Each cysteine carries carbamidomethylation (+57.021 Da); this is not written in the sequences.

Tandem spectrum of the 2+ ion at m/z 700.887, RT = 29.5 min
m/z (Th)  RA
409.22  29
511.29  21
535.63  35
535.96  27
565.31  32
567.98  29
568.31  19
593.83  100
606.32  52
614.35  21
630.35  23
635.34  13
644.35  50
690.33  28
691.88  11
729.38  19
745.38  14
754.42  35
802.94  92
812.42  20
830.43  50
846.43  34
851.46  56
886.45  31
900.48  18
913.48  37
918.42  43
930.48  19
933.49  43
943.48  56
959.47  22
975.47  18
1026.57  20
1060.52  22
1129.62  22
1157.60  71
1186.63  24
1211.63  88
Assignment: ITGPVGKEMLMPK
Confidence: 0.50
Not ruled out: LTGPVGKEMLMPK - 0.50
Neutral mass: 1399.759 Da
Identified fragments for the first candidate: 511.29 int(PVGKE); 565.31 y10(2+); 593.83 y11(2+); 635.34 y12-18(2+); 644.35 y12(2+); 691.88 parent-18(2+); 913.48 b9; 933.49 y8; 1026.57 b10; 1129.62 y10; 1157.60 b11; 1186.63 y11

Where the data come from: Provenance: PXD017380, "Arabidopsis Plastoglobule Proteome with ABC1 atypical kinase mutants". Species sampled: Arabidopsis thaliana. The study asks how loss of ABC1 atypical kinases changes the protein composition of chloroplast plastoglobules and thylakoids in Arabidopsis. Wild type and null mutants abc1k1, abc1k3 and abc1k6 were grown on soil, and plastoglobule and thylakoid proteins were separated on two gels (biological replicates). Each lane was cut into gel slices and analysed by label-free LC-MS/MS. The sample: strain: Col-0; time: 2.5 weeks growth; medium: soil, 16 hour photoperiod. Cleavage enzyme: trypsin. Mass spectrometer: Q Exactive.